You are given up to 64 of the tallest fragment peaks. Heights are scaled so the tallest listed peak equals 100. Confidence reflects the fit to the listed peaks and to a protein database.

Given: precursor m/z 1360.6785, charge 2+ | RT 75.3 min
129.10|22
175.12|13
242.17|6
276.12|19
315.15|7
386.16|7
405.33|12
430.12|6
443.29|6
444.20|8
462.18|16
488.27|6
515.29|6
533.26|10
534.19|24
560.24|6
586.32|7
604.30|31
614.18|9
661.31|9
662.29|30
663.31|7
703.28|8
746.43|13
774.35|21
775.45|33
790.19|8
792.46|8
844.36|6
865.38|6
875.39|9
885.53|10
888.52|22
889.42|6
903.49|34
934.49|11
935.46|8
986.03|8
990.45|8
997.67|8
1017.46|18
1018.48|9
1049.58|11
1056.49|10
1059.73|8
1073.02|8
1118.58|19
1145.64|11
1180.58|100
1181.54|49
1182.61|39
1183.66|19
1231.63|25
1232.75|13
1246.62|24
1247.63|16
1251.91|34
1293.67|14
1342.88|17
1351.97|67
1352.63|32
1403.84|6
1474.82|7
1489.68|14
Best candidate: FAKDAAGLESQLQDTQELLQEETR (0.99)
Monoisotopic mass: 2719.3301 Da
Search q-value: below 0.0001
Order not fixed by the main ion series: F1-A2, K3-D4, Q13-D14
Annotated peaks: 175.12 (y1 +R), 276.12 (y2 +T), 405.33 (y3 +E), 534.19 (y4 +E), 662.29 (y5 +Q), 775.45 (y6 +L), 888.52 (y7 +L), 1017.46 (y8 +E), 1145.64 (y9 +Q), 1246.62 (y10 +T), 1489.68 (y12 +QD), 1251.91 (y22^2+), 462.18 (b4), 533.26 (b5 +A), 604.30 (b6 +A), 661.31 (b7 +G), 774.35 (b8 +L), 903.49 (b9 +E), 990.45 (b10 +S), 1118.58 (b11 +Q), 1231.63 (b12 +L), 1474.82 (b14 +QD), 444.20 (b4-H2O), 515.29 (b5-H2O), 586.32 (b6-H2O), 885.53 (b9-H2O), 746.43 (a8), 875.39 (a9), 1351.97 (parent-H2O^2+), 1352.63 (parent-NH3^2+), 663.31 (y5 M+1), 889.42 (y7 M+1), 1018.48 (y8 M+1), 1232.75 (b12 M+1), 1247.63 (y10 M+1)

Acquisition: This one is from Mus musculus. Experimental condition: strain: TX1072 female embryonic stem cell line or derived clone; material: embryonic stem cell nuclear extract; extract: anti-FLAG immunoprecipitation, on-bead digest. The digestion used trypsin. The spectra come from Orbitrap Fusion, and fragmentation was by HCD. Expect fragment mass errors of up to 0.5 m/z.